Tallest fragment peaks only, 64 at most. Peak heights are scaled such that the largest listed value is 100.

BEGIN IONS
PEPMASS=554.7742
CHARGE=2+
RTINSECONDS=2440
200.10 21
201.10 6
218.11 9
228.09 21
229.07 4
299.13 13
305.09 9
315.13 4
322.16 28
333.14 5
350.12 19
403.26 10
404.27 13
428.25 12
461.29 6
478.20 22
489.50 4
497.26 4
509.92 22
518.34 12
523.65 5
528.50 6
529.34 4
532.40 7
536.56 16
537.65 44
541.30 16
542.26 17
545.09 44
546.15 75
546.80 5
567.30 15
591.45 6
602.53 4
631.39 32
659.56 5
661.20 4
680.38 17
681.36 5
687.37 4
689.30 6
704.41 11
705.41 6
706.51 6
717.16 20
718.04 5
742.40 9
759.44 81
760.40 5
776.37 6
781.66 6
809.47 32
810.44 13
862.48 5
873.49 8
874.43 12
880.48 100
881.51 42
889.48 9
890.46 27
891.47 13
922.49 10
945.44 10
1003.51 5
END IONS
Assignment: WYQLDNAAK, 99%
Molecular formula: C51H73N13O15
Explained intensity: 39%
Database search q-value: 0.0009
Protein match: Alcohol acetyltransferase (SAMN02745229_01248, A0A1M5X2P6)
Protein positions: 8-16
Taxon: Butyrivibrio fibrisolvens
Precursor neutral mass: 1107.534 Da
Order not shown by the fragments: N6-A7, A8-K9
Fragment assignments: 200.10 = y2-H2O, 218.11 = y2, 322.16 = a2, 333.14 = b2-NH3, 350.12 = b2, 403.26 = y4, 461.29 = b3-NH3, 478.20 = b3, 518.34 = y5, 546.15 = precursor-H2O²⁺, 591.45 = b4, 631.39 = y6, 689.30 = b5-NH3, 742.40 = y7-NH3, 759.44 = y7, 760.40 = y7 isotope, 873.49 = b7-H2O, 874.43 = b7-NH3, 891.47 = b7, 922.49 = y8, 945.44 = b8-NH3

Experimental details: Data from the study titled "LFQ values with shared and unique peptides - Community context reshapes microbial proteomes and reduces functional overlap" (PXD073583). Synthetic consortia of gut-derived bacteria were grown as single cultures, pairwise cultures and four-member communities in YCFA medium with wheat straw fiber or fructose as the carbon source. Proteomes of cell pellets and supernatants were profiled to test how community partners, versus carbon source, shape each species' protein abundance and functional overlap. Conditions of this sample: medium: YCFA medium. Proteolytic enzyme: trypsin. These are CID spectra. Fragments were measured at unit resolution, so match them within 0.5 m/z.